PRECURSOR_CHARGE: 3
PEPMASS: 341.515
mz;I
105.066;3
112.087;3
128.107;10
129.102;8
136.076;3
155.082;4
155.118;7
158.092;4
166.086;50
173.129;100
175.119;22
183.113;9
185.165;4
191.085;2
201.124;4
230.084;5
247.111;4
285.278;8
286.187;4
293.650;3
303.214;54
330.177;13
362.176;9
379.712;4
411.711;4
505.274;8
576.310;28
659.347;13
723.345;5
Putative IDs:
1. SIVM[+15.9949]ASDKR | 99%
Formula: C41H75N13O15S
Calculated mass: 1021.5226 Da
Matched intensity: 73%
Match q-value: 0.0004
Peak labels: 173.129 = a(2), 303.214 = y(2), 576.310 = y(5), 175.119 = y(1), 659.347 = y(6)-CH4SO, 330.177 = y(6)-CH4SO 2+, 362.176 = y(6) 2+, 183.113 = b(2)-H2O, 505.274 = y(4), 723.345 = y(6), 201.124 = b(2), 158.092 = y(1)-NH3, 411.711 = y(7) 2+, 247.111 = int VM[+15.9949], 379.712 = y(7)-CH4SO 2+, 286.187 = y(2)-NH3, 112.087 = immonium R-NH3

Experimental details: The sample was prepared from Rattus norvegicus. Conditions of this sample: method: nanoLC-MS/MS, data-dependent acquisition, label-free. Enzymatic digestion was performed using trypsin.